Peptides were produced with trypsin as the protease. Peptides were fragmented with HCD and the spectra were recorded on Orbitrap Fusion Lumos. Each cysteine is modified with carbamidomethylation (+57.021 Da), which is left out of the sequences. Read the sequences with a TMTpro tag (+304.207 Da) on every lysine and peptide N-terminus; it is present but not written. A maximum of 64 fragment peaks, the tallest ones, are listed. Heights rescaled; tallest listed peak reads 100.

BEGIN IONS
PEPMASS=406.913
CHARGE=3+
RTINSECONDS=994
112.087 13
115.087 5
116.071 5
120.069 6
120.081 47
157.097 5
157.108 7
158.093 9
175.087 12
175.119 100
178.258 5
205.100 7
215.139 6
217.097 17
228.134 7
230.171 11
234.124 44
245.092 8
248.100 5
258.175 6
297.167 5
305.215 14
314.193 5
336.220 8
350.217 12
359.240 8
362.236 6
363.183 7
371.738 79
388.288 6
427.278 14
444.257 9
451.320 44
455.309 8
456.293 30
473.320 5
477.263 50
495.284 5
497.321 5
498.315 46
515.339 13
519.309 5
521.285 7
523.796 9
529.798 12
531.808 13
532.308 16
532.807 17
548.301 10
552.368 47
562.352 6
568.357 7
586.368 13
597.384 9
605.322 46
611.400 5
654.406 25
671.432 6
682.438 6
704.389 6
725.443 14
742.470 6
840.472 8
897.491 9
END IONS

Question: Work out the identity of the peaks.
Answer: 175.119: y_1 +R, 515.339: y_4 +ALR, 258.175: y_4^2, 671.432: y_6 +GV, 336.220: y_6^2, 742.470: y_7 +A, 371.738: y_7^2, 362.236: b_1 +G, 477.263: b_2 +D, 548.301: b_3 +A, 605.322: b_4 +G, 704.389: b_5 +V, 157.108: y_1-H2O, 158.093: y_1-NH3, 314.193: y_2-NH3, 427.278: y_3-NH3, 498.315: y_4-NH3, 597.384: y_5-NH3, 654.406: y_6-NH3, 725.443: y_7-NH3, 840.472: y_8-NH3, 157.097: internal GV, 228.134: internal AGV, 112.087: imm. R-NH3, 305.215: cleaved tag

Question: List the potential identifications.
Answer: GDAGVALRR
Confidence in the match: 99%

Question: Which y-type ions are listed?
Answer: y1, y4, y6 and y7.